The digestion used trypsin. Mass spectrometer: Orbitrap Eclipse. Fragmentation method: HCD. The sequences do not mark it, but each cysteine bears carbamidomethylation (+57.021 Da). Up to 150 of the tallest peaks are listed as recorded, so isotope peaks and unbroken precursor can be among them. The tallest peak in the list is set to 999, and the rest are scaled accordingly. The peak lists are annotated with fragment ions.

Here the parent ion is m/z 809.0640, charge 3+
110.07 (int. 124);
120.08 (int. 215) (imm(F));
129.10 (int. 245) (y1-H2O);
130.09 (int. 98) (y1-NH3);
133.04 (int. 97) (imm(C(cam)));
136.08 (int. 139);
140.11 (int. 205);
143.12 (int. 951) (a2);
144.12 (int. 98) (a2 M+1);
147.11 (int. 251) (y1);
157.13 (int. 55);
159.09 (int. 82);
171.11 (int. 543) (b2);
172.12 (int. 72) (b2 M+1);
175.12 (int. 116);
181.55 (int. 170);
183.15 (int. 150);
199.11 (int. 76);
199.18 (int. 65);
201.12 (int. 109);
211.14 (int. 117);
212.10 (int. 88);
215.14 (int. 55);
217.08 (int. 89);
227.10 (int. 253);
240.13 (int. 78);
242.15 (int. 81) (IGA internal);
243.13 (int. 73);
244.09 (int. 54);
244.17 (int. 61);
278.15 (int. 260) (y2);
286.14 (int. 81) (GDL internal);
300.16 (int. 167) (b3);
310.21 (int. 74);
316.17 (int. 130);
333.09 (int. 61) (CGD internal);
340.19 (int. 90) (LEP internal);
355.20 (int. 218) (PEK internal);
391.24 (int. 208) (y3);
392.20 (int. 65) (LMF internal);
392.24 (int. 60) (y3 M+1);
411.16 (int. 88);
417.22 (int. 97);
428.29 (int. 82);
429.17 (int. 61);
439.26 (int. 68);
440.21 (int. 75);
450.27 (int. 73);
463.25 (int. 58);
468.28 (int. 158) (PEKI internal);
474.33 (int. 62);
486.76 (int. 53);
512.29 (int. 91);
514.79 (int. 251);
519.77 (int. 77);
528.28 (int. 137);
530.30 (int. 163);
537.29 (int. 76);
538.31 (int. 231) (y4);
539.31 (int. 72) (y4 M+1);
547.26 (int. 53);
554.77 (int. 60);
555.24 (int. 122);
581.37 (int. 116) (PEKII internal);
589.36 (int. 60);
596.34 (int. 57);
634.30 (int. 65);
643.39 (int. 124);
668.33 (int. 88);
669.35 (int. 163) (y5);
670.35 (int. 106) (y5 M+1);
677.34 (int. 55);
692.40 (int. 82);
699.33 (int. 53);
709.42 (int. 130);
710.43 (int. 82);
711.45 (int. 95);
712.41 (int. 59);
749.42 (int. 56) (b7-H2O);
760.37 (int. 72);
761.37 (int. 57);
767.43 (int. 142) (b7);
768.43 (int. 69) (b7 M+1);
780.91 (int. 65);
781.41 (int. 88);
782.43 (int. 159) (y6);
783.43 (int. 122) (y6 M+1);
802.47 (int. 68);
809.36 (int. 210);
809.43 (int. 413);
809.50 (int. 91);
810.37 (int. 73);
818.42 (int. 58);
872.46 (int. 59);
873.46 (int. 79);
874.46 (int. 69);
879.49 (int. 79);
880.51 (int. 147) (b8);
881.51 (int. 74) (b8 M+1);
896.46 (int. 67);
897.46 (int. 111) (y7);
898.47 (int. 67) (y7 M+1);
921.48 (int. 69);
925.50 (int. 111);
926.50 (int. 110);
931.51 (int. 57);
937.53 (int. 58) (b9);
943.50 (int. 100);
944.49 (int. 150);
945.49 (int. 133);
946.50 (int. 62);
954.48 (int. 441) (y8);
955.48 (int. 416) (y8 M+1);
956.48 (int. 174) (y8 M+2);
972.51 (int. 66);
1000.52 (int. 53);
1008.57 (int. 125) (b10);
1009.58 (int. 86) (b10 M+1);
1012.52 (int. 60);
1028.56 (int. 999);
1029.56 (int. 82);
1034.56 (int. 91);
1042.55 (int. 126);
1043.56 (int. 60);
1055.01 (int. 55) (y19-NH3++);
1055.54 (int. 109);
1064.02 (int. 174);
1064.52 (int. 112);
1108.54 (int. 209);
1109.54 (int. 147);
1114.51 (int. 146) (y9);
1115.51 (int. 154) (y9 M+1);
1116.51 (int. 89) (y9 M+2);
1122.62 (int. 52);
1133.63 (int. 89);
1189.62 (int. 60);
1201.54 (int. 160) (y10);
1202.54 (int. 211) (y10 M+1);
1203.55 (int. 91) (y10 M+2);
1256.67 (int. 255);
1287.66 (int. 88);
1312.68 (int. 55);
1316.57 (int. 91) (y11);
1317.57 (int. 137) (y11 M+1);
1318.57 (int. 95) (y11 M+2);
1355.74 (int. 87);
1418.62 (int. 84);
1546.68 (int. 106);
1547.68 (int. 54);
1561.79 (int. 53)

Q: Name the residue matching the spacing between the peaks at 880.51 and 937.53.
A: The residue matching the gap of 57.02 is glycine (G), residue mass 57.02.

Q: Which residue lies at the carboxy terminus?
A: Lysine (K)

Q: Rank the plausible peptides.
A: GLEPEKIIGATDSCGDLMFLMK
Assignment confidence: 0.99

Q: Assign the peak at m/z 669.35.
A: It is y5 at m/z 669.35: the last 5 residues (MFLMK), charge 1+.